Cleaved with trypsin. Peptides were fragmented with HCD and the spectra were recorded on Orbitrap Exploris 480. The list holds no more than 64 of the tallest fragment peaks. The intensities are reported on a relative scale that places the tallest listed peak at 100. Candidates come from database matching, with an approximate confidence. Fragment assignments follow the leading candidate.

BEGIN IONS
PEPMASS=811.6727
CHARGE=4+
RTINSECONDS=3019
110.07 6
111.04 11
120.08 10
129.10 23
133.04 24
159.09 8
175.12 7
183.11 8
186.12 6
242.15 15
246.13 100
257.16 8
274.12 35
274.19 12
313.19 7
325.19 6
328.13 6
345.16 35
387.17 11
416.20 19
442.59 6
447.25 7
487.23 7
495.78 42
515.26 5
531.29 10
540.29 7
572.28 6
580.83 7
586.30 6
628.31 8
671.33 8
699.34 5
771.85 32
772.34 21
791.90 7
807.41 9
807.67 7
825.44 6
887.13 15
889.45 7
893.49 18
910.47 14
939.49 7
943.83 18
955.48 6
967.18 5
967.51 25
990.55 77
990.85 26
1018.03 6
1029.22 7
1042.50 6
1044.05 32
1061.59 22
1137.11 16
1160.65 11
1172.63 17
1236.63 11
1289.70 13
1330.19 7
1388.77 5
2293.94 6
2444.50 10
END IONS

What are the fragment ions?
110.07 [immonium H], 133.04 [a1], 159.09 [immonium W], 175.12 [y1], 186.12 [GK internal], 242.15 [AAV internal], 246.13 [a2], 257.16 [y2-NH3], 274.12 [b2], 274.19 [y2], 313.19 [AAVA internal], 345.16 [b3], 387.17 [AWE internal], 416.20 [b4], 447.25 [y7^2+], 495.78 [y8^2+], 515.26 [b5], 531.29 [y9^2+], 540.29 [y4], 580.83 [y10^2+], 586.30 [b6], 699.34 [PLVMEE internal], 807.41 [p-NH3^4+], 807.67 [p-NH3^4+ M+1], 889.45 [y15^2+], 893.49 [y7], 910.47 [y24^3+], 967.18 [y26^3+], 990.55 [y8], 1042.50 [b19^2+], 1044.05 [y18^2+], 1061.59 [y9], 1160.65 [y10], 1236.63 [y22^2+], 1289.70 [y11], 1388.77 [y12]

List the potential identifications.
C[+57.0215]LAAVAWEAGKPLVMEEVEVAPPQKHEVR 0.99

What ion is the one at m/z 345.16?
The ion at m/z 345.16 is b3, corresponding to the first 3 residues (CLA), charge 1+.

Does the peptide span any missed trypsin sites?
Missed cleavage count: 1; located after K25.

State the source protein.
Enoyl reductase (ER) domain-containing protein (HID58_071945, A0ABQ7Z372, Brassica napus), residues 10 to 38 (other genes whose proteins hold it: 2).

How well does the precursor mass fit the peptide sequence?
Calc. m/z 811.6718, error +1.1 ppm.